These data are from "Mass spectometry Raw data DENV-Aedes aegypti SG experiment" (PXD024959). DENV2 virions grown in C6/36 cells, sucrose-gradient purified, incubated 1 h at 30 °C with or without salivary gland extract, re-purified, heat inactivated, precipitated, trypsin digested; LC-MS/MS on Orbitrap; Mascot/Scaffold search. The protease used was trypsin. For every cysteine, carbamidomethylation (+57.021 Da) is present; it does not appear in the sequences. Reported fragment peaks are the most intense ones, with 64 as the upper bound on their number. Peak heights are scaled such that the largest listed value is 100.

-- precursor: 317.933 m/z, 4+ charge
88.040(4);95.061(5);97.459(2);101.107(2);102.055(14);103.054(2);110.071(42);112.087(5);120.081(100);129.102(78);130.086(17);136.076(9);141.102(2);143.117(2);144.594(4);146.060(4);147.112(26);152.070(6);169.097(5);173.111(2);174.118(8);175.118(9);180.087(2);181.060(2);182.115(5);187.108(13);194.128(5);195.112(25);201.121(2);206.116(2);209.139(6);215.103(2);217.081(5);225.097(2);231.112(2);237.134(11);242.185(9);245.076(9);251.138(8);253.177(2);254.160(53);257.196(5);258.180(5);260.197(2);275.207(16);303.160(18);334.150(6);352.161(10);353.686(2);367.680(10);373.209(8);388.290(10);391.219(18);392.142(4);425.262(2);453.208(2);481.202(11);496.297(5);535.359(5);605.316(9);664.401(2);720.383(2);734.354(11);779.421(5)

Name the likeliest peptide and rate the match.
1) RPHVDEFLKK [0.99]

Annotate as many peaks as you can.
120.081 → imm F
129.102 → y1-H2O
254.160 → b2
110.071 → imm H
147.112 → y1
303.160 → b5^2
391.219 → b3
130.086 → y1-NH3
275.207 → y2
102.055 → imm E
187.108 → b3-H2O^2
481.202 → int HVDE
734.354 → b6
237.134 → b2-NH3
352.161 → int HVD
388.290 → y3
367.680 → b6^2
242.185 → int LK
245.076 → int DE
605.316 → b5
373.209 → b3-H2O
535.359 → y4
258.180 → y2-NH3
112.087 → imm R-NH3
257.196 → y2-H2O
779.421 → y6
217.081 → int DE-CO
392.142 → int DEF
88.040 → imm D
664.401 → y5
101.107 → imm K
215.103 → int VD